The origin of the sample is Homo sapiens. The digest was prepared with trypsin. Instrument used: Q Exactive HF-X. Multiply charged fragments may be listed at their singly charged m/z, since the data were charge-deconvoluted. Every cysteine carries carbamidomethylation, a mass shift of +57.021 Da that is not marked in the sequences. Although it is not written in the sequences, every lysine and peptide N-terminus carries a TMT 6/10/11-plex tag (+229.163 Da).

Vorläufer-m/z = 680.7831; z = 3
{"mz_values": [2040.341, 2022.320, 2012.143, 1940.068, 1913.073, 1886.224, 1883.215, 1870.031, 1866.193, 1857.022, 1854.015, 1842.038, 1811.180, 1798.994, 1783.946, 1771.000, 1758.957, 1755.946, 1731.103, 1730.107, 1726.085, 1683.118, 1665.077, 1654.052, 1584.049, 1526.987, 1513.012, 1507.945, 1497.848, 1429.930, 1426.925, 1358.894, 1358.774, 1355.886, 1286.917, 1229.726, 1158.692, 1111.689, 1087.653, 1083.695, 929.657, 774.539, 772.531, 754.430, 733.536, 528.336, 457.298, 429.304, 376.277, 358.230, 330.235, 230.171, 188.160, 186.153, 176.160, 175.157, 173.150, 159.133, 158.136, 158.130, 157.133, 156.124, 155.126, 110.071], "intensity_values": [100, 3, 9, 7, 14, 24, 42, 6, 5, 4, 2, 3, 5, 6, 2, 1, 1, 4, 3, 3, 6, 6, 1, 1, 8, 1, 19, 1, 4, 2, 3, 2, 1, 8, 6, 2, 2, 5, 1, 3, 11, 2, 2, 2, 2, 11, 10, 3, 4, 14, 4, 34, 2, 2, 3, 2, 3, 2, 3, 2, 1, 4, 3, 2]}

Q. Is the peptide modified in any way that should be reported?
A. No modifications to list.

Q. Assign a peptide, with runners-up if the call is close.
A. QVAPEKPVKK
Reliability: 0.99

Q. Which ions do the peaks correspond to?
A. 230.171 [whole tag] | 330.235 [a1+] | 358.230 [b1+] | 376.277 [y1+] | 429.304 [a2+] | 457.298 [b2+] | 528.336 [b3+] | 733.536 [y2+] | 754.430 [b5+] | 929.657 [y4+] | 1083.695 [a6+] | 1111.689 [b6+] | 1286.917 [y5+] | 1513.012 [y7+] | 1584.049 [y8+] | 1665.077 [b9+] | 1683.118 [y9+] | 2040.341 [precursor+]